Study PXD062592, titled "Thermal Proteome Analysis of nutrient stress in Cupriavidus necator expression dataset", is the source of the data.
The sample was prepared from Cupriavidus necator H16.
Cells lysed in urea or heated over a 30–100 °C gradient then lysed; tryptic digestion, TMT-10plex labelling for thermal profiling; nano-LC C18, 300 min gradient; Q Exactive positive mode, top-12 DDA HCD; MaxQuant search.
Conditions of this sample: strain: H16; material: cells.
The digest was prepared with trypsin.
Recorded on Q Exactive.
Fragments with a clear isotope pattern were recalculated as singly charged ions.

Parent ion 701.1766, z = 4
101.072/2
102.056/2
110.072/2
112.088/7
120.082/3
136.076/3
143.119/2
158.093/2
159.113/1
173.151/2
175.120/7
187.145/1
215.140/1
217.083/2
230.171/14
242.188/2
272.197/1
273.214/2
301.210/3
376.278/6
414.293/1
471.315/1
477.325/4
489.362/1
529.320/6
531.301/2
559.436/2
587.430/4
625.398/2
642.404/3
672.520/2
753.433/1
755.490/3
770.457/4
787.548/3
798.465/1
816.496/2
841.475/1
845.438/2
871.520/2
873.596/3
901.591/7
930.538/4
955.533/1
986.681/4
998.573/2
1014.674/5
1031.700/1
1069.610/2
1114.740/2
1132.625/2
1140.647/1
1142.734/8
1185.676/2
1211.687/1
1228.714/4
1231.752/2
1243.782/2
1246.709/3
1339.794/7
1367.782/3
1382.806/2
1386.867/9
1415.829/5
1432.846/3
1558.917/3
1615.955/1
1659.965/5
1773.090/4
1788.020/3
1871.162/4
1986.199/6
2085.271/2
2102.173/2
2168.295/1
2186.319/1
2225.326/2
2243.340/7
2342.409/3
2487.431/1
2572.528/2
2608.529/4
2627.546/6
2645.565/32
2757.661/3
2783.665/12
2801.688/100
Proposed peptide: (tmt)-K(tmt)ISNLQTGDK(tmt)VNVTGVLATR
Confidence in the match: 99%
PTMs: a TMT 6/10/11-plex tag on the N-terminus, a TMT 6/10/11-plex tag on K1 and a TMT 6/10/11-plex tag on K10
Molecular formula: C114[13C]12H220N31[15N]3O36
Calculated monoisotopic mass: 2800.6743 Da
Share of listed intensity explained: 58%
Backbone bonds with an ion: 16 of 19
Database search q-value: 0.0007
Protein: Hypothetical lipoprotein (H16_B2304, Q0JYT8)
Protein positions: 128-147
Residues the ladder does not order: G8-D9, L17-T19
Explained peaks:
m/z 101.072: Imm-Q
m/z 112.088: Imm-R-NH3
m/z 158.093: y1-NH3
m/z 175.120: y1
m/z 230.171: tag ion
m/z 559.436: a1
m/z 587.430: b1
m/z 672.520: a2
m/z 787.548: b3
m/z 816.496: y8
m/z 873.596: a4
m/z 901.591: b4
m/z 930.538: y9
m/z 986.681: a5
m/z 1014.674: b5
m/z 1114.740: a6
m/z 1142.734: b6
m/z 1243.782: b7
m/z 1386.867: y11
m/z 1415.829: b9
m/z 1558.917: y13
m/z 1659.965: y14
m/z 1773.090: b10
m/z 1788.020: y15
m/z 1986.199: b12
m/z 2085.271: b13
m/z 2102.173: y18
m/z 2168.295: b14-H2O
m/z 2186.319: b14
m/z 2225.326: b15-H2O
m/z 2243.340: b15
m/z 2342.409: b16
m/z 2801.688: precursor